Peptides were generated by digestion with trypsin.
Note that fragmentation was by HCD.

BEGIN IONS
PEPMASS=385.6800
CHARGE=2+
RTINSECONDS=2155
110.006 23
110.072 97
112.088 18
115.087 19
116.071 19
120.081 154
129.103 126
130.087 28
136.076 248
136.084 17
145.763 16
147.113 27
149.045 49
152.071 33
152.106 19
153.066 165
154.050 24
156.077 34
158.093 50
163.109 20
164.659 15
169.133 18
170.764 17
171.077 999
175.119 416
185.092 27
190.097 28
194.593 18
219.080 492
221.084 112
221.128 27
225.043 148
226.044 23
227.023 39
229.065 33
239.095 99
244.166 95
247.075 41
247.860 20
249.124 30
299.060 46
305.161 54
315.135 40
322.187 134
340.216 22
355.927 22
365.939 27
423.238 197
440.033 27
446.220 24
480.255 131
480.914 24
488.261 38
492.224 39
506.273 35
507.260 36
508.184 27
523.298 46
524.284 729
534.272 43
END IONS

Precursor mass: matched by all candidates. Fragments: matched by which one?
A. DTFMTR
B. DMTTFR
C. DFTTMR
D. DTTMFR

Option: B; peptide: DMTTFR.

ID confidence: very likely, 95%
Peak identities: 112.09: imm(R-NH3); 120.08: imm(F); 158.09: y1-NH3; 175.12: y1; 219.08: a2; 221.13: internal TF-CO; 229.07: b2-H2O; 247.08: b2; 249.12: internal TF; 305.16: y2-NH3; 322.19: y2; 423.24: y3; 506.27: y4-H2O; 507.26: y4-NH3; 524.28: y4